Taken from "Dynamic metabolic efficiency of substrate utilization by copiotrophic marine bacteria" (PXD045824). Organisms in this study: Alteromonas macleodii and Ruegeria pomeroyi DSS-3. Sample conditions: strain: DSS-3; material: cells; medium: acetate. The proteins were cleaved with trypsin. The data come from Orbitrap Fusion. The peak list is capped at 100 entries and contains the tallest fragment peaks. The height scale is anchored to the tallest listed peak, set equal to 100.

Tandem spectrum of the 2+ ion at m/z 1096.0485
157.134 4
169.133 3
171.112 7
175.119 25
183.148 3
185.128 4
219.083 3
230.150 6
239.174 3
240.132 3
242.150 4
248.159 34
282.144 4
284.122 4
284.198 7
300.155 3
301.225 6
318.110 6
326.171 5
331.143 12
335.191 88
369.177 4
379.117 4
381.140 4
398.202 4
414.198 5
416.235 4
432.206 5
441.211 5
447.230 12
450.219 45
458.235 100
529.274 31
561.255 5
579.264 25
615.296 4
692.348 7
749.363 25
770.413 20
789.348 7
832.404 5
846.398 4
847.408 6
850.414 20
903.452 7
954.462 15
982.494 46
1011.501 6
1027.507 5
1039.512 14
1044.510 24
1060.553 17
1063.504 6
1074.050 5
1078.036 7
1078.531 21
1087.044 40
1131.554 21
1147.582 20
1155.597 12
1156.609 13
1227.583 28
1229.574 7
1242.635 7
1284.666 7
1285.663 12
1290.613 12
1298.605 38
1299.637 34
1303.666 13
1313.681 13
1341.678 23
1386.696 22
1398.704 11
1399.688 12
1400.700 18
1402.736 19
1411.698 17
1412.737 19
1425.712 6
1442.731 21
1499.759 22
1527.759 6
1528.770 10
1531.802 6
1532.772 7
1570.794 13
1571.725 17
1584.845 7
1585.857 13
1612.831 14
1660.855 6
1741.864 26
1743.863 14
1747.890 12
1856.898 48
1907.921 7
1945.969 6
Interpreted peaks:
* 248.159 = y(2)
* 335.191 = y(3)
* 450.219 = y(4)
* 579.264 = y(5)
* 692.348 = y(6)
* 749.363 = y(7)
* 850.414 = y(8)
* 1060.553 = y(10)
* 1147.582 = y(11)
* 1303.666 = y(12)
* 1402.736 = y(13)
* 1531.802 = y(14)
* 1660.855 = y(15)
* 1747.890 = y(16)
* 1907.921 = y(17)
* 954.462 = y(17)++
* 1039.512 = y(19)++
* 171.112 = b(2)
* 284.198 = b(3)
* 789.348 = b(7)
* 1044.510 = b(9)
* 1131.554 = b(10)
* 1341.678 = b(12)
* 1442.731 = b(13)
* 1499.759 = b(14)
* 1612.831 = b(15)
* 1741.864 = b(16)
* 1856.898 = b(17)
* 230.150 = y(2)-H2O
* 432.206 = y(4)-H2O
* 561.255 = y(5)-H2O
* 832.404 = y(8)-H2O
* 1285.663 = y(12)-H2O
* 1027.507 = b(9)-NH3
* 1425.712 = b(13)-NH3
* 1313.681 = a(12)
* 1584.845 = a(15)
* 1087.044 = prec-H2O++
* 282.144 = internal-GLE-H2O
* 300.155 = internal-GLE
* 331.143 = internal-GLC(+57.02)
* 1585.857 = a(15) isotope
Rank 1: LGLC(+57.02)SEEVRSPLTGLEDSTK - 99%
Modified residues: carbamidomethylation on C4 | Formula: C91H155N25O35S | Calculated mass: 2190.0838 Da | Matched intensity: 51% | Cleavages seen: 17 of 19 | From protein: 4-hydroxy-tetrahydrodipicolinate synthase (dapA, Q5LMK7) | Position in protein: 258-277 | Observed mass: 2190.082 Da
Probable co-eluting peptide: LAGC(+57.02)SMC(+57.02)LAMNPDQLAPGER/2 at m/z 1095.99, with y(1) 175.119, b(2) 185.128, b(3) 242.150, y(4) 458.235, y(5) 529.274, y(7) 770.413, y(9) 982.494, y(11) 1227.583, y(13) 1411.698, y(14) 1571.725